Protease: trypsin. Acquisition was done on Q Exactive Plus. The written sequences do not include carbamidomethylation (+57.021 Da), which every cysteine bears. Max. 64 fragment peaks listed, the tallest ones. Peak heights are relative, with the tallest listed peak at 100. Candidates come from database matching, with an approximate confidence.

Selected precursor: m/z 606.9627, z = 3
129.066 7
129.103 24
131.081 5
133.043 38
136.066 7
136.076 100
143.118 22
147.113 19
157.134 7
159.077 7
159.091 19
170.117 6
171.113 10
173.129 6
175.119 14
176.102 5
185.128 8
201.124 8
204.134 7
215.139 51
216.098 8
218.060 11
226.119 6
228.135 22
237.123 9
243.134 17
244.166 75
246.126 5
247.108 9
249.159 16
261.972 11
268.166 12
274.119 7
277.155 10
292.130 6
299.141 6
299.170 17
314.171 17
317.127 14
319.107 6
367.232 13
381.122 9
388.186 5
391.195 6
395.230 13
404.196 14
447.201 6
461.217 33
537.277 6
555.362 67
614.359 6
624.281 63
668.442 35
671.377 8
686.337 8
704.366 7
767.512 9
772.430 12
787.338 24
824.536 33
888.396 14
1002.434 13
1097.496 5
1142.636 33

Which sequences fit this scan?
{"ELAVQYLNTYYGCPK": 0.99}

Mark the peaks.
129.103 y1-H2O
133.043 imm(C(cam))
136.076 imm(Y)
143.118 int(AV-CO)
147.113 y1
157.134 int(LA-CO)
171.113 int(AV)
185.128 int(LA)
215.139 a2
216.098 int(NT)
218.060 int(GC)
228.135 int(VQ)
243.134 b2
244.166 y2
249.159 int(YL-CO)
277.155 int(YL)
292.130 int(QY)
299.170 int(AVQ)
314.171 b3
381.122 int(YGC)
391.195 int(VQY)
395.230 b4-H2O
404.196 y3
461.217 y4
624.281 y5
704.366 b6
787.338 y6
888.396 y7
1002.434 y8

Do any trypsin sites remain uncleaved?
No missed cleavages.